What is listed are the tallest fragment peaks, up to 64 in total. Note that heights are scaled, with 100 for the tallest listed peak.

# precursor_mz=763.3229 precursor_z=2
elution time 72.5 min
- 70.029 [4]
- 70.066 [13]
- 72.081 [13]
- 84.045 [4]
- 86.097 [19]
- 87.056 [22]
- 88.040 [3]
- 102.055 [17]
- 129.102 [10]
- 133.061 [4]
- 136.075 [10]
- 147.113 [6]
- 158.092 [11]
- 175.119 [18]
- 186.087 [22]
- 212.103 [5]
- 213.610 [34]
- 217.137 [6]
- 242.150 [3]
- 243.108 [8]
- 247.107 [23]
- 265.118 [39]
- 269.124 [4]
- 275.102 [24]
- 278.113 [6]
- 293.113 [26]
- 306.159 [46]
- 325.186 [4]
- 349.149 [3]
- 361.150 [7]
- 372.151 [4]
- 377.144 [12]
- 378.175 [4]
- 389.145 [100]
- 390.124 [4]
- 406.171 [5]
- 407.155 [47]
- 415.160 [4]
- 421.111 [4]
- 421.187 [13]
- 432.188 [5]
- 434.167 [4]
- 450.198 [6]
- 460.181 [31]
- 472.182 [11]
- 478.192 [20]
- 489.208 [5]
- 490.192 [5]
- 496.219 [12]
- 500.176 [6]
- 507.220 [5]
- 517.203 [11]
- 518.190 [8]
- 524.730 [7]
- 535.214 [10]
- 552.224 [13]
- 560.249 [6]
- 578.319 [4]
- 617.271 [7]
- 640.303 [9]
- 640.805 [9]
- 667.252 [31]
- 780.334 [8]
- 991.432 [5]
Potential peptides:
1) EYNAGPNLDMDMR | 99%
Modified residues: none
Theoretical neutral mass: 1524.6337 Da
Mass error: -1.6 ppm
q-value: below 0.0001
Precursor neutral mass: 1524.631 Da
Order taken from the database: E1-Y2, P6-N7
Annotated peaks: y1 at 175.119; y2 at 306.159; y3 at 421.187; y4 at 552.224; y5 at 667.252; y6 at 780.334; y8 at 991.432; y8²⁺ at 496.219; y9²⁺ at 524.730; y10²⁺ at 560.249; y11²⁺ at 617.271; b2 at 293.113; b3 at 407.155; b4 at 478.192; b5 at 535.214; y1-NH3 at 158.092; b2-H2O at 275.102; b3-H2O at 389.145; b4-H2O at 460.181; b5-H2O at 517.203; b5-NH3 at 518.190; a1 at 102.055; a2 at 265.118; a4 at 450.198; a5 at 507.220; internal-NA at 186.087; internal-PN at 212.103; internal-NAG at 243.108; internal-GPN at 269.124; internal-YN at 278.113; internal-PNL at 325.186; internal-YNA at 349.149; internal-YNAG at 406.171; Imm-P at 70.066; Imm-E-H2O at 84.045; Imm-L/I at 86.097; Imm-N at 87.056; Imm-D at 88.040; Imm-Y at 136.075

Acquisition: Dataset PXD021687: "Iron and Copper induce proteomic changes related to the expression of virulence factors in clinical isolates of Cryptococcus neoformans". Source species: Cryptococcus neoformans VNI. Recorded for this sample: strain: clinical isolate 2807 (VNI); material: cytoplasmic protein extract of yeast cells; medium: minimal medium. Proteins were digested with trypsin. The instrument used was Q Exactive HF.